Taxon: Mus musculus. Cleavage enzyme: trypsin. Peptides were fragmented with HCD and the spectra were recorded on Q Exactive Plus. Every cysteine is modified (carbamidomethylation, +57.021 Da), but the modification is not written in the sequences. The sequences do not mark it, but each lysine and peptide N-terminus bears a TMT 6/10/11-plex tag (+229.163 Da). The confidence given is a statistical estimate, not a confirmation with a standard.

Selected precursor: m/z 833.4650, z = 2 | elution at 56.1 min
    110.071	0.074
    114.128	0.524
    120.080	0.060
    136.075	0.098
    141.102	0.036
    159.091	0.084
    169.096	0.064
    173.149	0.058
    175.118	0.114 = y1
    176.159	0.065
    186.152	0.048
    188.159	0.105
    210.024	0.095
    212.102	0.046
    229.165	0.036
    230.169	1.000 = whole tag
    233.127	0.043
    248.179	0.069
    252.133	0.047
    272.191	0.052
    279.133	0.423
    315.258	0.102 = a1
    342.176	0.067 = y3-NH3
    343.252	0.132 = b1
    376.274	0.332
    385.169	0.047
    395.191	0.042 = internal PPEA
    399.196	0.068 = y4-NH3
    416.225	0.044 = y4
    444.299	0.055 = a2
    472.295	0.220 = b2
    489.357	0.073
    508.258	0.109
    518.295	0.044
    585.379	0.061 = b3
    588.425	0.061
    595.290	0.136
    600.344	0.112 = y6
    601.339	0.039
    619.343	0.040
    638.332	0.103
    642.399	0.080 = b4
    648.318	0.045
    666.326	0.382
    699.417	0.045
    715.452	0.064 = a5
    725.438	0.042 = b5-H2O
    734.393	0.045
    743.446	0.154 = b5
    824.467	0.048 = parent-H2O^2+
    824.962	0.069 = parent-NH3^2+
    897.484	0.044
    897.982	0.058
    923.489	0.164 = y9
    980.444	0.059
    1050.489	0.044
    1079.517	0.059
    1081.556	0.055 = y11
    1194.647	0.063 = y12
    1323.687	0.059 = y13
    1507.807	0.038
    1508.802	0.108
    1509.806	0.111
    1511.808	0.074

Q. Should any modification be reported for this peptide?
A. No, none to report.

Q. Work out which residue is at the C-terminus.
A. Arginine, R.

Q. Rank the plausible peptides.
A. LELGTPPEALGPSR
P(correct): 0.99